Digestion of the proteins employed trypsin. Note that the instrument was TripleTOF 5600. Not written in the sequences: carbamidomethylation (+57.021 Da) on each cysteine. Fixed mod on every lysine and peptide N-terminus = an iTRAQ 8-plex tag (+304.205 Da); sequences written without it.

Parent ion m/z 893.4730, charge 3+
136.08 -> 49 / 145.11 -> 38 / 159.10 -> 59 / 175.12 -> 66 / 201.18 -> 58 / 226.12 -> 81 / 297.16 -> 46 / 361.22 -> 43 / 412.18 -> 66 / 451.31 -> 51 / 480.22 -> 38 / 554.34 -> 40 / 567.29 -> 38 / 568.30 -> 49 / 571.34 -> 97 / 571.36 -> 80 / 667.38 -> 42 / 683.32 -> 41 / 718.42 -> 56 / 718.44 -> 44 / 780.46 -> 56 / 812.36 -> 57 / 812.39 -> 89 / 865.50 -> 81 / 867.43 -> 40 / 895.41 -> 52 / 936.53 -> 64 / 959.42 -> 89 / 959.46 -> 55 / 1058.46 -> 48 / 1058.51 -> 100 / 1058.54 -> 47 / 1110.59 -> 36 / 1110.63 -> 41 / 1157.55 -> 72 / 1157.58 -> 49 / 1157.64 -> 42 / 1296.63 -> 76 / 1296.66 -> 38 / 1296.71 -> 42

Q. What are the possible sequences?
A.
1. SGSM[+15.9949]EFVVPQADSSAFFPISVR: 99%

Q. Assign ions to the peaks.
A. 175.12 is y1, 297.16 is int. PQA, 361.22 is y3, 412.18 is int. PQAD, 554.34 is y5-NH3, 571.36 is y5, 718.42 is y6, 812.39 is b5, 865.50 is y7, 936.53 is y8, 959.46 is b6, 1058.51 is b7, 1110.59 is y10, 1157.58 is b8, 1296.66 is y12

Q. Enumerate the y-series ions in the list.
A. y1, y3, y5, y6, y7, y8, y10 and y12.

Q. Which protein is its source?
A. Coatomer subunit delta (Ahy_A09g041969, A0A445BEC7), residues 468 to 489 (not unique: other genes encoding it, 1).

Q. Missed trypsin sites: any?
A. Zero.